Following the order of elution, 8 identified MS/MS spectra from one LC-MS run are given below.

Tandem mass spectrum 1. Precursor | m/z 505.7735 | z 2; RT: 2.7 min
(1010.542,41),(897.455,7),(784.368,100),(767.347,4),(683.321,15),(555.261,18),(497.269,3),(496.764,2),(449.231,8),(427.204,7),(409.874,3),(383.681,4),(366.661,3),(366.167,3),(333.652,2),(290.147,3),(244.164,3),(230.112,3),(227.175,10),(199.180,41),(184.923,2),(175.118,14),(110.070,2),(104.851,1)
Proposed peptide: LITQQHDR (confidence 99%)
Neutral mass: 1009.532 Da
Peaks accounted for: y6 784.37 | a2 199.18 | p 1010.54 | y4 555.26 | y5 683.32 | y1 175.12 | b2 227.18 | y7^2+ 449.23 | y7 897.46 | y3 427.20 | y6-NH3 767.35 | y6-H2O^2+ 383.68 | y2 290.15 | p-H2O^2+ isotope 497.27 | int. TQ 230.11 | p-H2O^2+ 496.76 | y5-NH3^2+ 333.65 | Imm-H 110.07

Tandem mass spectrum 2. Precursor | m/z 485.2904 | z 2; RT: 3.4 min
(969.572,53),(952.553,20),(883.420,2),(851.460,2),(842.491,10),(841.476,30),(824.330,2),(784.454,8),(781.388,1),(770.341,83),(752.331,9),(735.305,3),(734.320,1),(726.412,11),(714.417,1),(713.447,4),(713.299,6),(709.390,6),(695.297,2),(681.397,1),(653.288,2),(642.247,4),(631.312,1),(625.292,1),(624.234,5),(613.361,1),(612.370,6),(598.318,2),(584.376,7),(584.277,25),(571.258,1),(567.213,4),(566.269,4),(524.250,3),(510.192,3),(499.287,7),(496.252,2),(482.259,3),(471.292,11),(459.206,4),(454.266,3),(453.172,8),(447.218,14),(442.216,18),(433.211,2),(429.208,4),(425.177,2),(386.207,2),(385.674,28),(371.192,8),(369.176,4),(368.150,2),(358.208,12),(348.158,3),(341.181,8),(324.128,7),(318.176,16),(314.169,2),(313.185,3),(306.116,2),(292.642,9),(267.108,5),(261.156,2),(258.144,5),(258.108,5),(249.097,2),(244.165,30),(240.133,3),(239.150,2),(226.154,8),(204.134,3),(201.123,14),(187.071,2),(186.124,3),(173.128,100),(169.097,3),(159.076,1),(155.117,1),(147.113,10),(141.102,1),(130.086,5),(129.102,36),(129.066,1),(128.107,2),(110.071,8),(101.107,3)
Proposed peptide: KGAEIINPK (confidence 99%)
Neutral mass: 968.566 Da
Peaks accounted for: p 969.57 | y1-H2O 129.10 | y8 841.48 | y2 244.17 | y3 358.21 | b7 726.41 | y4 471.29 | y1 147.11 | y7 784.45 | int. GAEI 371.19 | y3-NH3 341.18 | y2-H2O 226.15 | y5 584.38 | b5 499.29 | b7-NH3 709.39 | b6 612.37 | y1-NH3 130.09 | int. GAE 258.11 | b4-NH3 369.18 | b2 186.12 | b5-NH3 482.26 | b3-NH3 240.13 | a1 101.11 | y4-NH3 454.27 | b2-NH3 169.10 | b3-H2O 239.15 | int. AEI 314.17

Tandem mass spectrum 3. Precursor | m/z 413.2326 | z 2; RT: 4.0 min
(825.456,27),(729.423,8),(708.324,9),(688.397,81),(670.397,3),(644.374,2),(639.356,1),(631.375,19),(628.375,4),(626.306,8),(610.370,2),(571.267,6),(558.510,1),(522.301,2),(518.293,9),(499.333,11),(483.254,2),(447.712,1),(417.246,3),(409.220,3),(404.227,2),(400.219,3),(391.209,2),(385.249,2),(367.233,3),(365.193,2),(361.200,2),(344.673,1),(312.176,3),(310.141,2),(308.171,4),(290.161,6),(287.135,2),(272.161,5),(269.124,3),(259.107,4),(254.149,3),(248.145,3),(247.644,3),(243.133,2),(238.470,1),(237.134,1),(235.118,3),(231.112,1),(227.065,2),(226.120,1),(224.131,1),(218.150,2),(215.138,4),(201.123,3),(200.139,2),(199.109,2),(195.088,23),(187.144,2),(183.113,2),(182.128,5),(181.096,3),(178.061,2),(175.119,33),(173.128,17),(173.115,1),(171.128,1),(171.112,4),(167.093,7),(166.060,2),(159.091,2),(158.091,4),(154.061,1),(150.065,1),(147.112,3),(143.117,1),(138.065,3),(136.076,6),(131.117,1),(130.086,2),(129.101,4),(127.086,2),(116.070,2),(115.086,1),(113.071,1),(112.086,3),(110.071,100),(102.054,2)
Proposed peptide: HGLTLER (confidence 99%)
Neutral mass: 824.451 Da
Peaks accounted for: Imm-H 110.07 | y6 688.40 | y1 175.12 | p 825.46 | b2 195.09 | y5 631.38 | y4 518.29 | a2 167.09 | b3-H2O 290.16 | int. GLT 272.16 | int. LT 215.14 | y1-NH3 158.09 | int. GL 171.11 | b3 308.17 | y3-NH3 400.22 | b4 409.22 | Imm-R-NH3 112.09 | int. GLT-H2O 254.15 | y3 417.25 | p-H2O^2+ 404.23 | b4-H2O 391.21 | y2-NH3 287.14 | int. LT-CO 187.14 | int. LE 243.13 | Imm-E 102.05 | b5 522.30 | int. GL-CO 143.12

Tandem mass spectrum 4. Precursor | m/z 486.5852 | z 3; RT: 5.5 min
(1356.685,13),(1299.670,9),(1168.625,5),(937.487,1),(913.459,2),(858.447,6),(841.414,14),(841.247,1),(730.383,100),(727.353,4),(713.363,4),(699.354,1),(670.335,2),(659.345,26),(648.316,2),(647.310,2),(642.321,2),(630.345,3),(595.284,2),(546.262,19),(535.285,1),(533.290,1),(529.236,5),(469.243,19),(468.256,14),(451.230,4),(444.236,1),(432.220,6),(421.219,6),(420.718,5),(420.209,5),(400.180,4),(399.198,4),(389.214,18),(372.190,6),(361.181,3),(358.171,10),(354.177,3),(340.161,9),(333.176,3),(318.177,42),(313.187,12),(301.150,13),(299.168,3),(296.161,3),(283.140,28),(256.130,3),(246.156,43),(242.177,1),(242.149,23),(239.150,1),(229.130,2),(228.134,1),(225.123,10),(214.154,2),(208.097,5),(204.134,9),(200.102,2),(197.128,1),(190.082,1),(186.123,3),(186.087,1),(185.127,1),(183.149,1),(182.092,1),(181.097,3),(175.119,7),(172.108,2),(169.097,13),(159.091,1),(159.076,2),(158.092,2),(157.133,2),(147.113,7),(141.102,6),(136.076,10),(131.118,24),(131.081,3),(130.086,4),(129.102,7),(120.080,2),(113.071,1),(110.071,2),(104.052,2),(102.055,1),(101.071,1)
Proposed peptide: TGMVRPGEPLSGEK (confidence 85%)
Neutral mass: 1456.734 Da
Peaks accounted for: y13 1356.69 | y12 1299.67 | y1 147.11 | y1-H2O 129.10 | y4 420.21 | y11 1168.63 | y1-NH3 130.09 | y6 630.35 | y3 333.18 | a2 131.08 | Imm-M 104.05 | b2 159.08 | y13-NH3^2+ 670.34 | b13-H2O^2+ 647.31 | y9 913.46 | y10^2+ 535.29 | Imm-E 102.06 | y5 533.29 | b7 699.35
Probable co-eluting peptide: LQALNADAR (2+, m/z 486.27): y1 175.12 | b2 242.15 | y2 246.16 | b3 313.19 | y3 361.18 | y4 432.22 | y5 546.26 | y6 659.35 | y7 730.38

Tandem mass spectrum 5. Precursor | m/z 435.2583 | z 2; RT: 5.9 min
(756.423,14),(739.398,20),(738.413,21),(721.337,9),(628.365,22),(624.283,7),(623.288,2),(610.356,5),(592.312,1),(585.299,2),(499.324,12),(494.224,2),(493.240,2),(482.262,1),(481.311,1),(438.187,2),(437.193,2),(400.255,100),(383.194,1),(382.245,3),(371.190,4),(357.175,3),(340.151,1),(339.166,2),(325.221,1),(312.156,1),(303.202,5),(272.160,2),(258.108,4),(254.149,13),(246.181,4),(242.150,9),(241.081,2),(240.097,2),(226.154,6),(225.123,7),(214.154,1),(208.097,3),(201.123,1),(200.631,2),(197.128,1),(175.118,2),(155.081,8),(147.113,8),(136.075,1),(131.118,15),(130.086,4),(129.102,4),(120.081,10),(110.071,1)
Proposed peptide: IQEVPGVK (confidence 99%)
Neutral mass: 868.502 Da
Peaks accounted for: y4 400.26 | y6 628.37 | y7-H2O 738.41 | y7-NH3 739.40 | y7 756.42 | int. VPG 254.15 | y5 499.32 | b2 242.15 | int. PG 155.08 | y1 147.11 | b2-NH3 225.12 | y6-H2O 610.36 | y3 303.20 | y1-H2O 129.10 | y2 246.18 | int. QE 258.11 | y1-NH3 130.09 | b3 371.19 | int. QEV 357.18 | y4-H2O 382.25 | int. QEV-H2O 339.17 | y4^2+ 200.63 | int. QE-H2O 240.10 | int. VP 197.13 | int. EVPG 383.19 | a2 214.15

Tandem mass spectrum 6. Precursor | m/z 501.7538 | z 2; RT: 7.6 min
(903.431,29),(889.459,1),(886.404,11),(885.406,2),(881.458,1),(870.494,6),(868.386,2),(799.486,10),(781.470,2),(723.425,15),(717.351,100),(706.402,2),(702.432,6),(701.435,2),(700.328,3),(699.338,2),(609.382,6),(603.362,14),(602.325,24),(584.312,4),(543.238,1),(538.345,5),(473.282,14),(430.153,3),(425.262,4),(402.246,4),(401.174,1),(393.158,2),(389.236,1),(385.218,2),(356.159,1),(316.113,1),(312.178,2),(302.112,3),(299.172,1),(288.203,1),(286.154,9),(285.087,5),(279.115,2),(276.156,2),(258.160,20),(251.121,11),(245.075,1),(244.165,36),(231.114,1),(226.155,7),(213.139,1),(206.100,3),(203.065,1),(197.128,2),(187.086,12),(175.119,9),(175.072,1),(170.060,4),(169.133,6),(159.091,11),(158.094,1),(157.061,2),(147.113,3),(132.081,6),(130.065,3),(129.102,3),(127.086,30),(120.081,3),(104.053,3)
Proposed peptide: VWDEANLR (confidence 99%)
Neutral mass: 1001.493 Da
Peaks accounted for: y6 717.35 | y7 903.43 | y5 602.33 | a2 258.16 | y4 473.28 | y7-NH3 886.40 | Imm-W 159.09 | y1 175.12 | b2 286.15 | y5-H2O 584.31 | y3 402.25 | int. WD 302.11 | int. DEAN 430.15 | y6-NH3 700.33 | y3-NH3 385.22 | y6-H2O 699.34 | y2 288.20 | int. DE 245.08 | y1-NH3 158.09 | int. ANL 299.17 | int. DEA 316.11

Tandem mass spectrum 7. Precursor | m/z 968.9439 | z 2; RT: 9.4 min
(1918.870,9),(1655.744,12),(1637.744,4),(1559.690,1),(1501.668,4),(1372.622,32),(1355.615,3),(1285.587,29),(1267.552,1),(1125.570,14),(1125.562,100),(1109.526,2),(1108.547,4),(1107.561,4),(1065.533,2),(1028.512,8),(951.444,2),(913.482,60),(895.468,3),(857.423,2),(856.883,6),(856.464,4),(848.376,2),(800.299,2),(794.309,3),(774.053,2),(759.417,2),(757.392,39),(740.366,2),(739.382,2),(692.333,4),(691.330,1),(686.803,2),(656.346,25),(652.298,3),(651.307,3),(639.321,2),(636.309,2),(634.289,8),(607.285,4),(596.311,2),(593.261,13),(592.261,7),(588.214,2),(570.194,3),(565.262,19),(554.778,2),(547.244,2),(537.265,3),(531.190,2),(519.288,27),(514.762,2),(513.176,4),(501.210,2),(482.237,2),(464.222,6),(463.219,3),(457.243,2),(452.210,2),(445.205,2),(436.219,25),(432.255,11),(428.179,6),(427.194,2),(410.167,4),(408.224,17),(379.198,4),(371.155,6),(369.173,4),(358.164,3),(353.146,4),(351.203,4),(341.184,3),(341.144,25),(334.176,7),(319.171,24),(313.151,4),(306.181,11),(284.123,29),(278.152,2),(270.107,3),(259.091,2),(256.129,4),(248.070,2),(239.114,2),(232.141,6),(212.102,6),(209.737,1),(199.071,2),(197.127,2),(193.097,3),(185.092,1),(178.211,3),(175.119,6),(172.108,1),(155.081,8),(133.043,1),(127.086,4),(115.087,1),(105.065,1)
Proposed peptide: [-17.0265]-QIGPGESC[+57.0215]PDGVTHSISGR (confidence 99%)
Neutral mass: 1935.873 Da
Peaks accounted for: y11 1125.56 | y9 913.48 | y7 757.39 | y13 1372.62 | int. PGE 284.12 | y12 1285.59 | y5 519.29 | y6 656.35 | b5 436.22 | int. GPGE 341.14 | y3 319.17 | b6 565.26 | a5 408.22 | y16 1655.74 | y4 432.26 | y10 1028.51 | b7-H2O 634.29 | int. GP 155.08 | y1 175.12 | int. GPG 212.10 | y17^2+ 856.88 | int. PGES 371.16 | y2 232.14 | a4 351.20 | int. GP-CO 127.09 | y11-NH3 1108.55 | y11-H2O 1107.56 | b4 379.20 | int. PDGV 369.17 | y8 856.46 | y16-H2O 1637.74 | int. PDGVTH 607.29 | y14 1501.67 | y9-H2O 895.47 | a6 537.27 | b8-H2O 794.31 | b7 652.30 | int. PDG 270.11 | y13-NH3 1355.62 | int. PGESC[+57.0215] 531.19 | int. SC[+57.0215] 248.07 | y9^2+ 457.24 | y17-NH3^2+ 848.38 | b6-H2O 547.24 | int. TH 239.11 | a2 197.13 | y6-NH3 639.32 | y10^2+ 514.76 | y11-NH3^2+ 554.78 | y7-H2O 739.38 | y7-NH3 740.37 | Imm-C(cam) 133.04

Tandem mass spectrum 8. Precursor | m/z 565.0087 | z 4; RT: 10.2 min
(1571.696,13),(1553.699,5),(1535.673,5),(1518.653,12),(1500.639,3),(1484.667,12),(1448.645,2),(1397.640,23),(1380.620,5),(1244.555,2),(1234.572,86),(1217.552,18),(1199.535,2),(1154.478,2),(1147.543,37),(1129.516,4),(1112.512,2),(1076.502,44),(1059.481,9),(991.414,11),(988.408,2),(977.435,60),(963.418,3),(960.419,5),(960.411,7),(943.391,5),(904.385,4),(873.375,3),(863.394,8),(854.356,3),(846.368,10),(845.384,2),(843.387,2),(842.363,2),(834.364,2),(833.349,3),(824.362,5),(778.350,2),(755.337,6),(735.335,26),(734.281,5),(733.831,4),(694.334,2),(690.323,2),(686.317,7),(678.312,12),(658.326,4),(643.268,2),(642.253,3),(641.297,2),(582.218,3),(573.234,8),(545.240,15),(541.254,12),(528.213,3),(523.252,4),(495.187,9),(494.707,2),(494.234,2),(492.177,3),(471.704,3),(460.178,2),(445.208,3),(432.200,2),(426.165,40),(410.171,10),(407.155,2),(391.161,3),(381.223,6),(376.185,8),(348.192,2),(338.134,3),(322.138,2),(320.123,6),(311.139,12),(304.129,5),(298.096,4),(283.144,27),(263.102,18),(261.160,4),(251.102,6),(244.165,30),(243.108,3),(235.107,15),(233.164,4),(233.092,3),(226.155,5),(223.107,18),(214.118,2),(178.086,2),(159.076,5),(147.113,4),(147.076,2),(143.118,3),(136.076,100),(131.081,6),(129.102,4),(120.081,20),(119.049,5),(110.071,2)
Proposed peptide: YFDFLSSYSAVNQGHC[+57.0215]HPK (confidence 99%)
Neutral mass: 2256.006 Da
Peaks accounted for: Imm-Y 136.08 | y11 1234.57 | y8 977.44 | y9 1076.50 | b3 426.17 | y10 1147.54 | y2 244.17 | a2 283.14 | y6 735.34 | y12 1397.64 | Imm-F 120.08 | int. SY-CO 223.11 | y11-NH3 1217.55 | int. FD 263.10 | int. FD-CO 235.11 | a4 545.24 | y14 1571.70 | b2 311.14 | y4 541.25 | y13 1484.67 | y5 678.31 | y7-NH3 846.37 | int. FDF 410.17 | y9-NH3 1059.48 | b4 573.23 | y7 863.39 | int. DFL 376.19 | y8-NH3 960.41 | b5 686.32 | int. SY 251.10 | y3 381.22 | int. SSY-H2O 320.12 | b6-H2O 755.34 | int. SA-CO 131.08 | y14-H2O 1553.70 | int. SA 159.08 | y2-H2O 226.16 | y12-NH3 1380.62 | int. YSA-H2O 304.13 | int. FL-CO 233.16 | a5 658.33 | int. FL 261.16 | int. HC[+57.0215] 298.10 | int. FDFL 523.25 | y13-H2O^2+ 733.83 | y1-H2O 129.10 | y1 147.11 | int. SY-H2O 233.09 | int. GHC[+57.0215]H 492.18 | int. NQ 243.11 | int. SSY 338.13 | int. VN 214.12 | y12-H2O^2+ 690.32 | y7^2+ 432.20 | int. FLS 348.19 | Imm-H 110.07 | b7-H2O 842.36 | int. YSA 322.14

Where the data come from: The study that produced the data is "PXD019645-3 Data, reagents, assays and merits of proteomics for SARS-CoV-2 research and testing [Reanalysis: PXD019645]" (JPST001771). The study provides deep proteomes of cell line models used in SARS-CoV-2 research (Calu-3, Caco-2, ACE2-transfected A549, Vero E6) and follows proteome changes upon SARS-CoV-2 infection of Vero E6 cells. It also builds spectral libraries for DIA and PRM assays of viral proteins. Recorded for this sample: material: cells. The peptides result from digestion with trypsin. Acquisition instrument: Orbitrap Fusion Lumos.